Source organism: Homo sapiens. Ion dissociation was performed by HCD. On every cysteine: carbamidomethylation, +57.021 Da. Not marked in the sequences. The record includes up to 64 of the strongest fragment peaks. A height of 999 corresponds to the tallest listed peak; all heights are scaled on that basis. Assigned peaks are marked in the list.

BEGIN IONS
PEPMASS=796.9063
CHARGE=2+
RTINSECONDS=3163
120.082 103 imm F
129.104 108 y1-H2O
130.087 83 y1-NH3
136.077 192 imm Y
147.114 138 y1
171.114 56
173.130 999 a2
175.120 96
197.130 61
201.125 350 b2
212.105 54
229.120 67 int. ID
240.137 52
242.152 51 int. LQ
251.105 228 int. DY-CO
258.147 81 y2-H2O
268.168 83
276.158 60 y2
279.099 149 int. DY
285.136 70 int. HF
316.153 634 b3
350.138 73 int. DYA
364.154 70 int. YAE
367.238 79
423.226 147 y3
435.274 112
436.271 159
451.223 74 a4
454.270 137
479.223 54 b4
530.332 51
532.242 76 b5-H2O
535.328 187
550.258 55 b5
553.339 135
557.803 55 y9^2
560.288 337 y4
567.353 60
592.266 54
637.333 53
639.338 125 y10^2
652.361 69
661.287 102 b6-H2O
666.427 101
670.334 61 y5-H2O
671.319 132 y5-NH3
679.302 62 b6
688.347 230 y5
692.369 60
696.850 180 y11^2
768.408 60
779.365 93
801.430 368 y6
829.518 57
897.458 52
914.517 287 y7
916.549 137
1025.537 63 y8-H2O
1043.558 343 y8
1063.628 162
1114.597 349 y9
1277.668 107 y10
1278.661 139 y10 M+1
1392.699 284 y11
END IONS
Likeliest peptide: SIDYAELLQHFEK
ID confidence: 99%
Runners-up: none
Monoisotopic mass: 1591.7882 Da; Precursor mass error: +6.2 ppm; Bonds covered: 11 of 12; Protein: Protein VAC14 homolog (VAC14, Q08AM6); Location: 745-757; Measured neutral mass: 1591.798 Da